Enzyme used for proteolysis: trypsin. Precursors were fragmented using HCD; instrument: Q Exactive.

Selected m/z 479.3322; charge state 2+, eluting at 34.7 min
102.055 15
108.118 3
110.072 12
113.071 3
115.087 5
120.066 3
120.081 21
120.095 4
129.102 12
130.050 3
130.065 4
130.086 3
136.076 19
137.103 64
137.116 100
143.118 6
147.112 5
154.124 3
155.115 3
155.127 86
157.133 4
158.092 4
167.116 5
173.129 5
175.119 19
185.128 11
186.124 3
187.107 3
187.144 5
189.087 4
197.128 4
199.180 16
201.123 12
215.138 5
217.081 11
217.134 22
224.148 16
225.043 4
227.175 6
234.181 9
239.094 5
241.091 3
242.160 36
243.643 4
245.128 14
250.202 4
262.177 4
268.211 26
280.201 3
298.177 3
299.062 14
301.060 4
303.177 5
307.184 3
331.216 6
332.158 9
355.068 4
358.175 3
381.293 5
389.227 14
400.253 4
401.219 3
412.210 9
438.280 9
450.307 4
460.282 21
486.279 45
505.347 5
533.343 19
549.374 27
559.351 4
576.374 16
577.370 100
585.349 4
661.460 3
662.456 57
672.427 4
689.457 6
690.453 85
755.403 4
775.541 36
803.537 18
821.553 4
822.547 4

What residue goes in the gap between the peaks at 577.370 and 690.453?
A difference of 113.083 is observed; it matches leucine or isoleucine (L/I), residue mass 113.084.

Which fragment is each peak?
- 137.12: y(1)-18
- 155.13: y(1)
- 250.20: y(2)-18
- 268.21: y(2)
- 280.20: b(2)
- 298.18: internal PTV
- 381.29: y(3)
- 549.37: a(5)
- 577.37: b(5)
- 662.46: a(6)
- 690.45: b(6)
- 775.54: a(7)
- 803.54: b(7)

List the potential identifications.
R(+10.01)LPTVLLK(+8.01)
Confidence: 95%
Other contenders: n/a